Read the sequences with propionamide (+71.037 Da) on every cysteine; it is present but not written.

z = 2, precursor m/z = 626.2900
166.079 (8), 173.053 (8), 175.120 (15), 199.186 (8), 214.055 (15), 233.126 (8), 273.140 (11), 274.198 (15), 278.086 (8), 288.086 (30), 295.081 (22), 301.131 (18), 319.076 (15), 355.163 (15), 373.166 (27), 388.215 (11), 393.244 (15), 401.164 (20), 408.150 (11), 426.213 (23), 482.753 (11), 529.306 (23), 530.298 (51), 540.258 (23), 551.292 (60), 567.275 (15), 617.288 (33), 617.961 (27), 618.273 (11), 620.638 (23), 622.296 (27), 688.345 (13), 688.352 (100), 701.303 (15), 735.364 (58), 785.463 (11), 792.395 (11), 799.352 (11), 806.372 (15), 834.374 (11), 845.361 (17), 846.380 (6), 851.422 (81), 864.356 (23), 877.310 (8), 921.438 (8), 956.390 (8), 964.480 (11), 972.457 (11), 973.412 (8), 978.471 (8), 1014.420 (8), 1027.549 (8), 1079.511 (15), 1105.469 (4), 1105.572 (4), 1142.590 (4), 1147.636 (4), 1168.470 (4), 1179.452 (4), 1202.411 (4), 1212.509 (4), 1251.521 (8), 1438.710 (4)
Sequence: GDDIYHYNVR, firm
Modified residues: none; Formula: C55H78N16O18; Intensity explained: 42%; Cleavages seen: 7 of 9; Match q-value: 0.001; Precursor neutral mass: 1250.565 Da
Peak identities: b2 (173.053), y1 (175.120), b3 (288.086), int(YH) (301.131), b4 (401.164), y6++ (426.213), y7++ (482.753), y8++ (540.258), y4 (551.292), prec-H2O++ (617.288), y5 (688.352), y6-NH3 (834.374), y6 (851.422), b7 (864.356), y8 (1079.511)

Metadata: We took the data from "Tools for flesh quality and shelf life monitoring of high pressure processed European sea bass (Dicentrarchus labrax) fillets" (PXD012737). The sample was prepared from Dicentrarchus labrax. Experimental condition: run type: pooled QC. Peptides were generated by digestion with trypsin. Instrument used: TripleTOF 5600.